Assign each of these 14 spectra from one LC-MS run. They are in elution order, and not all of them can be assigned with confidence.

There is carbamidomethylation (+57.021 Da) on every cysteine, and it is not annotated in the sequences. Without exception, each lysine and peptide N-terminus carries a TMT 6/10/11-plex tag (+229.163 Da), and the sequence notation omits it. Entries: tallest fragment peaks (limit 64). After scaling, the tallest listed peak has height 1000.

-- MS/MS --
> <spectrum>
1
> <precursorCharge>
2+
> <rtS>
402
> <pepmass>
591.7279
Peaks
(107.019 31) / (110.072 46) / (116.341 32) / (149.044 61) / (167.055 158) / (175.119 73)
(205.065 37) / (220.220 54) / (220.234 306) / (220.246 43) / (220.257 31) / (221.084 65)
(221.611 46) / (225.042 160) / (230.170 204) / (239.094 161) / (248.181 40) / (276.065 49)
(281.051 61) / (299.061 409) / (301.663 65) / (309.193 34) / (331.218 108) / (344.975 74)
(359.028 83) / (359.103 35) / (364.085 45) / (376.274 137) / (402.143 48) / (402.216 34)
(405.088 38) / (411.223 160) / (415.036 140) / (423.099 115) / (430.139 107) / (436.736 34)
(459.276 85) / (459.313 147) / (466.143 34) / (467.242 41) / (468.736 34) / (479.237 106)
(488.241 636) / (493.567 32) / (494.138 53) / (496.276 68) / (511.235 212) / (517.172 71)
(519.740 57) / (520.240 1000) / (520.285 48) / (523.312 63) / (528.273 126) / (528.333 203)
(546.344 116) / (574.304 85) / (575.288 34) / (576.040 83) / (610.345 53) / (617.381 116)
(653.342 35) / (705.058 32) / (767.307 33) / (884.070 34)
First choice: no peptide assigned

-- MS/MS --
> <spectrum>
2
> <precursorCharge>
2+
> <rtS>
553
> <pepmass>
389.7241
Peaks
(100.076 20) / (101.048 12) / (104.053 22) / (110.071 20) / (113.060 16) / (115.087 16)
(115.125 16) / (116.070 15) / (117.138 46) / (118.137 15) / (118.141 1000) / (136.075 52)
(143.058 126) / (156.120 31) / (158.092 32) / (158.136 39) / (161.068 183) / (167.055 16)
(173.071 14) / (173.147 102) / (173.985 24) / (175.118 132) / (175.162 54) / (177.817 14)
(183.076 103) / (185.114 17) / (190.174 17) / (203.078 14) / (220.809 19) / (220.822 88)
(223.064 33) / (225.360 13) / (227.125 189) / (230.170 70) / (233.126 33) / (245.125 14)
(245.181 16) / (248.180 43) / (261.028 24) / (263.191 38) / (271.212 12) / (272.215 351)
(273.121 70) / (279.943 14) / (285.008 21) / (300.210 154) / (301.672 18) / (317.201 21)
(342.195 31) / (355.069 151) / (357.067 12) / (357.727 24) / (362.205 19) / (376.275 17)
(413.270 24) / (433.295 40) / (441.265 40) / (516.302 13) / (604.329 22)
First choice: not identified

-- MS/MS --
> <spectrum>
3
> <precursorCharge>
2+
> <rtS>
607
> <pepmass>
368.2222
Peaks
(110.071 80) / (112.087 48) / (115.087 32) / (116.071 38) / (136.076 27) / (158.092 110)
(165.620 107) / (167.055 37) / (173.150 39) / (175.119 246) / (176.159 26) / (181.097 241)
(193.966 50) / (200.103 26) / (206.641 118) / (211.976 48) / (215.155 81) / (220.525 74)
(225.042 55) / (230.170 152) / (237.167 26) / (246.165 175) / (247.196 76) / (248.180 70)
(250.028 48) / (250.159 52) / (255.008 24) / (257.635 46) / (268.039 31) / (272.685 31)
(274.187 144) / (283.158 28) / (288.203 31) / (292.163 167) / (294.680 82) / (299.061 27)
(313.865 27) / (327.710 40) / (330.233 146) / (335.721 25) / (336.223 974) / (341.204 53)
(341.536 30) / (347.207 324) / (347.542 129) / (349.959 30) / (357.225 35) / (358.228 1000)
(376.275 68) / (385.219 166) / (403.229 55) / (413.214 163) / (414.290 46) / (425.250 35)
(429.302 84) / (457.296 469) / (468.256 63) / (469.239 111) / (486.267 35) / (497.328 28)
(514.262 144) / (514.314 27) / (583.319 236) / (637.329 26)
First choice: no confident match

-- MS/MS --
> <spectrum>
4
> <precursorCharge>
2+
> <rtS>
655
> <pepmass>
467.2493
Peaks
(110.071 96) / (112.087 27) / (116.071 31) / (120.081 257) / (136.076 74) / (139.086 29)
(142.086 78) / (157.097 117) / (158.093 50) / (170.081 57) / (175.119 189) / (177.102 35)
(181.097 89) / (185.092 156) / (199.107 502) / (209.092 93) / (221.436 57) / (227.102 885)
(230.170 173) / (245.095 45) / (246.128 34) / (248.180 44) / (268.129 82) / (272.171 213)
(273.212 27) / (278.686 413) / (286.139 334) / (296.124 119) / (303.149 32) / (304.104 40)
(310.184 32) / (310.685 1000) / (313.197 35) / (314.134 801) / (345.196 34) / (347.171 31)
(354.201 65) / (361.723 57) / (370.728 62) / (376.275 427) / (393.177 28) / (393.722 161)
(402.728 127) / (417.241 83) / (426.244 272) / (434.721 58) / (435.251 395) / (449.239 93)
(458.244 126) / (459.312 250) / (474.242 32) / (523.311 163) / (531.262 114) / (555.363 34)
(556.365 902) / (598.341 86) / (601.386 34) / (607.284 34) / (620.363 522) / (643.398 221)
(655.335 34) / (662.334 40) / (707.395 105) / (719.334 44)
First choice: unknown

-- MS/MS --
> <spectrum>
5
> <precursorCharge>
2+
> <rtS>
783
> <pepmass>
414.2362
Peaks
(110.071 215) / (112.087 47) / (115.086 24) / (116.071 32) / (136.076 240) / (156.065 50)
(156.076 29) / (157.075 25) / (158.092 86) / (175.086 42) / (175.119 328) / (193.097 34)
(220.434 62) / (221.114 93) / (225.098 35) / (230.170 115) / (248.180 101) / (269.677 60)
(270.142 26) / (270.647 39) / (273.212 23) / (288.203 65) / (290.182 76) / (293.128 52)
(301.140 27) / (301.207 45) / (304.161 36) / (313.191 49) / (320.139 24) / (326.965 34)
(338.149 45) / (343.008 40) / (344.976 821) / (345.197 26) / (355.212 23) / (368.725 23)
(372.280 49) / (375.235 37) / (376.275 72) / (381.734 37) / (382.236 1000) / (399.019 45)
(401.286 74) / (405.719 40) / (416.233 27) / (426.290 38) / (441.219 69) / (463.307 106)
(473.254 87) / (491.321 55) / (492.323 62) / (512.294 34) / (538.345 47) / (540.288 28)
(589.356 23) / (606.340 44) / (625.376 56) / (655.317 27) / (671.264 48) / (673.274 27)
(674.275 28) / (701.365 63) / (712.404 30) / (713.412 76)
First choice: not identified

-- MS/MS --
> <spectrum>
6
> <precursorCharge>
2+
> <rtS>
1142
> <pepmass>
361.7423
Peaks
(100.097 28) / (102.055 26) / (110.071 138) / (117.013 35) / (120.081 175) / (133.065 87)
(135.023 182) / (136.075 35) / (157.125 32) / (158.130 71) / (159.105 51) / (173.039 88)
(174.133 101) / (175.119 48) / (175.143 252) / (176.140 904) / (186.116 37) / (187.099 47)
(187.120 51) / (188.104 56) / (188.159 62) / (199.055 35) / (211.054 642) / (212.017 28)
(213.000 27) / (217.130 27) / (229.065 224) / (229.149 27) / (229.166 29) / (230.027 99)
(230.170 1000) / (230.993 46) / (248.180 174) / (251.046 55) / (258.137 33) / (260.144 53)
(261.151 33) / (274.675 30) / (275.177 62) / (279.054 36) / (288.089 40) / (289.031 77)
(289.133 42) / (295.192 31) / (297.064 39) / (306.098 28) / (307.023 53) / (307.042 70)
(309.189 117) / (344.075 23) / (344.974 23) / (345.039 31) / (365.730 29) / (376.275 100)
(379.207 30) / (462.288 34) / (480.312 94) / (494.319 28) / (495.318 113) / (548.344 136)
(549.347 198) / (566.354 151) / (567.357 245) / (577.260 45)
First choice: none found

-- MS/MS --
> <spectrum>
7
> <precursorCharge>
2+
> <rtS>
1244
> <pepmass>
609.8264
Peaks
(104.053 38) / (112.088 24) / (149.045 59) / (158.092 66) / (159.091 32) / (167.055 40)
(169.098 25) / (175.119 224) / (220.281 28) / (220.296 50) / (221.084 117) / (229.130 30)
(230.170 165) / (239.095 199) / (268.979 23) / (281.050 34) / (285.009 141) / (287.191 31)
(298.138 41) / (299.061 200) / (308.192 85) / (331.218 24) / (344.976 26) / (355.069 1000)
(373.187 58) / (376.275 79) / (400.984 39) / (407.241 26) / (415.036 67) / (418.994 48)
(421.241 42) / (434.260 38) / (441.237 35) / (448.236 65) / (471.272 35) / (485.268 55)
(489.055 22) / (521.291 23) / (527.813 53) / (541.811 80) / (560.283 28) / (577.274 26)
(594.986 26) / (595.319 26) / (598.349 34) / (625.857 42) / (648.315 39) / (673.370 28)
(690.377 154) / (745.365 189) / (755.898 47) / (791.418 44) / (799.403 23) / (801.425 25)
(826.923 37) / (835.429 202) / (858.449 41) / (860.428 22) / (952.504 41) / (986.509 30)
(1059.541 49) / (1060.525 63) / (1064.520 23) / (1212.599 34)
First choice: ESNIQGWR [85%]
Modifications: only the fixed ones; Formula: C50[13C]4H84N15[15N]O16; Intensity explained: 14%; Order not fixed by the main ion series: S2-N3
Identified fragments: 175.12 [y1], 860.43 [y7], 560.28 [b3], 673.37 [b4], 801.43 [b5], 858.45 [b6], 158.09 [y1-NH3], 331.22 [a1], 112.09 [imm. R-NH3], 159.09 [imm. W], 230.17 [cleaved tag]
Probable second peptide in the scan: TQRPEGAIPAEMAAR, 3+, precursor 609.66. Ions: 577.27 [y5], 745.37 [y7], 986.51 [y10], 1212.60 [y12]

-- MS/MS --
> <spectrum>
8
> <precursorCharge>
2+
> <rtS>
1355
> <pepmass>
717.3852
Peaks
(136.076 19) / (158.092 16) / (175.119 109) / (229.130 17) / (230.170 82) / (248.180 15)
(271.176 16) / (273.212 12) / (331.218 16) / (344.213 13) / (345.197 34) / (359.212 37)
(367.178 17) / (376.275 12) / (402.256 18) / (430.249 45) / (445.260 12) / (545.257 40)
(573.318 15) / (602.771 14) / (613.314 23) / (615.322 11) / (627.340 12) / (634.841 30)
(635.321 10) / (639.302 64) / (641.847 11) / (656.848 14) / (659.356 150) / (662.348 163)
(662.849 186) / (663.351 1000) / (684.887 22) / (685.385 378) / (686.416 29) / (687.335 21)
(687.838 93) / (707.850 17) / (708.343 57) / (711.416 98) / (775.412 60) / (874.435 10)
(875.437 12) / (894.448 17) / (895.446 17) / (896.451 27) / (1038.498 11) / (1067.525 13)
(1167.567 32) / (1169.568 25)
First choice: NTVDPM(ox)TLAAR [55%]
Identified fragments: 175.12 [y1], 775.41 [y7], 344.21 [b1], 445.26 [b2], 659.36 [b4], 158.09 [y1-NH3], 229.13 [y2-NH3], 711.42 [y7-CH4SO], 685.39 [precursor-CH4SO²⁺], 230.17 [cleaved tag]

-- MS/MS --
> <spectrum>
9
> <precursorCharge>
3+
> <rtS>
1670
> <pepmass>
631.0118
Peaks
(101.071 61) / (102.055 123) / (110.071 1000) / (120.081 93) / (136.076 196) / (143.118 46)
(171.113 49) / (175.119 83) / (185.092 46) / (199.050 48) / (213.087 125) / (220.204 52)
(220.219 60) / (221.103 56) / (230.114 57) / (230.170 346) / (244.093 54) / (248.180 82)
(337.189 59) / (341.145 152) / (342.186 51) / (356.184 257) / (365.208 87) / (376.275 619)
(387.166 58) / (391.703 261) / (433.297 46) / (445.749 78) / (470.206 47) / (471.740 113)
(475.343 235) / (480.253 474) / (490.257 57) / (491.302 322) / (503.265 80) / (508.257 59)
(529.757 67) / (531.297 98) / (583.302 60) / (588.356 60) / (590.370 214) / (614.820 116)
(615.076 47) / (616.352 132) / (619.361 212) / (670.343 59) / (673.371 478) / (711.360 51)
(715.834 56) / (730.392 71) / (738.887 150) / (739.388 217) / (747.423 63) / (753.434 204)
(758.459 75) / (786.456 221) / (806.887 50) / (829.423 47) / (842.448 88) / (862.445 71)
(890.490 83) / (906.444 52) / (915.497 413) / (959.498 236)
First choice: no confident match

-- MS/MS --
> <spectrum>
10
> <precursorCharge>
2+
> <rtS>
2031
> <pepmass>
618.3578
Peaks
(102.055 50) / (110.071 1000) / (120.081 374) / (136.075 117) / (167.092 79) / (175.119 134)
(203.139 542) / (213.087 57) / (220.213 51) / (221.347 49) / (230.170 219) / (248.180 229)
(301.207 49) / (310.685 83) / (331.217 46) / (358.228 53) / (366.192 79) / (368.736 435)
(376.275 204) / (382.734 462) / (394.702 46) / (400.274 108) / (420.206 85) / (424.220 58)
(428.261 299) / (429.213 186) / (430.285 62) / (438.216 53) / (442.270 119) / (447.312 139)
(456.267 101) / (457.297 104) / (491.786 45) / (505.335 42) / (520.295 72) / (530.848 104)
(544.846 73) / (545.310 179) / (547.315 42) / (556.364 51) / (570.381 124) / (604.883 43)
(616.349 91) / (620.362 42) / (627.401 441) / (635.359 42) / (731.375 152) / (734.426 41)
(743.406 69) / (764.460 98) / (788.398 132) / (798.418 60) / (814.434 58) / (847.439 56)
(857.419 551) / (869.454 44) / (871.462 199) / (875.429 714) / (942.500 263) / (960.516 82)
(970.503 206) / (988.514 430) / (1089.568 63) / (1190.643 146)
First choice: none found

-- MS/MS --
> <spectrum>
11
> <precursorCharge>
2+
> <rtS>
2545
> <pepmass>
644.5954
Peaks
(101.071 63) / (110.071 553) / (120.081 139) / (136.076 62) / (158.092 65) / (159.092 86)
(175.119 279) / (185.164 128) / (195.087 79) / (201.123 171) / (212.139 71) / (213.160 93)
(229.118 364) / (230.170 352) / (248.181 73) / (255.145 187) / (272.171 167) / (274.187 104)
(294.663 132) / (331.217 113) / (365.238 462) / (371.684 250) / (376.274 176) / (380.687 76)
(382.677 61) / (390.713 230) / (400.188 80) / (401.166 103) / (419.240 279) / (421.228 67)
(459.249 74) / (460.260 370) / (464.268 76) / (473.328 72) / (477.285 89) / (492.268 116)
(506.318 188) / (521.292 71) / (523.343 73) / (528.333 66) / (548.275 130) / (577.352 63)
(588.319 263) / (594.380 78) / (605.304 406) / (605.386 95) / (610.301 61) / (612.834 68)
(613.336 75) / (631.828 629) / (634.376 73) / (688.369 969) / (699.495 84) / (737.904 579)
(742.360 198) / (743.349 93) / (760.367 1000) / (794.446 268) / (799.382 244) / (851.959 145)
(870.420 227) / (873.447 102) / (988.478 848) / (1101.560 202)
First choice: no peptide assigned

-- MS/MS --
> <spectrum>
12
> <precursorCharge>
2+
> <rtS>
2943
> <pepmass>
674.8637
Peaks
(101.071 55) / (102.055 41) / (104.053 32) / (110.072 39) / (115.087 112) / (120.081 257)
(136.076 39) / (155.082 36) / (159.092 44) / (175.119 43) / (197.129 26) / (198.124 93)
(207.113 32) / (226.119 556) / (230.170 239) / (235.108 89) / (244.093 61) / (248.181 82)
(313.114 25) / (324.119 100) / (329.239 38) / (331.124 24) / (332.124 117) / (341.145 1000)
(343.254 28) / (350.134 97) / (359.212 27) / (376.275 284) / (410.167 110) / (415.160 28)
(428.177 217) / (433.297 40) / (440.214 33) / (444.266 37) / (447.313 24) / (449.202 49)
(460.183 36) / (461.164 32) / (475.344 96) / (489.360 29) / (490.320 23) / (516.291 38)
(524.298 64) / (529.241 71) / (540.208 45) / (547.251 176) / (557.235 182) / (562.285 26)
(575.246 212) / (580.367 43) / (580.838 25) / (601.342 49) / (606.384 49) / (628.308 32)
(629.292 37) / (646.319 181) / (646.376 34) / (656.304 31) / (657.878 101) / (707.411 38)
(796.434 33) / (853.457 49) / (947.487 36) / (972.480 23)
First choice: not identified

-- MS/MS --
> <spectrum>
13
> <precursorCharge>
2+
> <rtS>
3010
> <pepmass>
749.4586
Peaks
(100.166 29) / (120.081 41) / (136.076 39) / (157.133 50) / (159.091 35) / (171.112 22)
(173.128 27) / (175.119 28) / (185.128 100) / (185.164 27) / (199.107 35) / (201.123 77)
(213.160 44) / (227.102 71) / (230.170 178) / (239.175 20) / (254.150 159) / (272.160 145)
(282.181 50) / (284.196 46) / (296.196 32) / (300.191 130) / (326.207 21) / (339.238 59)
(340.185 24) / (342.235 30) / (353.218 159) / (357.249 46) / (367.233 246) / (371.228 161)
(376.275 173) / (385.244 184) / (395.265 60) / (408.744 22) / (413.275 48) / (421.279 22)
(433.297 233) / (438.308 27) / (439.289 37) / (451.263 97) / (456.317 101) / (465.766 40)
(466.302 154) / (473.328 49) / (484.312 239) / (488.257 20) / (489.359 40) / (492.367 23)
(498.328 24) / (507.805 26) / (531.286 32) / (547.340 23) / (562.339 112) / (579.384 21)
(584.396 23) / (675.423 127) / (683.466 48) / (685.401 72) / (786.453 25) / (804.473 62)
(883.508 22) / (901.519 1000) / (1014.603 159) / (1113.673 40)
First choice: unknown

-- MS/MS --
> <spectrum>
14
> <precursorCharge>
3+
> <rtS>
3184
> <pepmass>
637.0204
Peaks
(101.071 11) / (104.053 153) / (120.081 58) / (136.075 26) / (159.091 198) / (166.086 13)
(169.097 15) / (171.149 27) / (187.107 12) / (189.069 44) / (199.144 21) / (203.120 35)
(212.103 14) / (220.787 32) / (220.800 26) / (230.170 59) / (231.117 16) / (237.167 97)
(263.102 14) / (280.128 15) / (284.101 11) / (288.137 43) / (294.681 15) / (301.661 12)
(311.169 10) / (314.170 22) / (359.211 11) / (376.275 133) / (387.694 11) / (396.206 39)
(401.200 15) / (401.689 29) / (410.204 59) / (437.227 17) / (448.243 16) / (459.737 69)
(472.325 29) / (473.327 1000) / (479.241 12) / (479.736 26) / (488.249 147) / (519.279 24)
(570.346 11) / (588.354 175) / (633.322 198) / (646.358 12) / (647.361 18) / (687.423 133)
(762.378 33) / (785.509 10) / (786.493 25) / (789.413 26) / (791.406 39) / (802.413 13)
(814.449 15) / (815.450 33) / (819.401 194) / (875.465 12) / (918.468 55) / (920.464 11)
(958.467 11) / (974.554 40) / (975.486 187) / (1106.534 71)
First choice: no reliable match

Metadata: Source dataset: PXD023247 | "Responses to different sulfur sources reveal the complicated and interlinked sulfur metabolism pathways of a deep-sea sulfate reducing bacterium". organism=Oceanidesulfovibrio marinus. Experimental condition: run type: fraction series; strain: CS1; material: cells. Peptides were produced with trypsin as the protease. Fragmentation by HCD; spectra measured on Q Exactive Plus.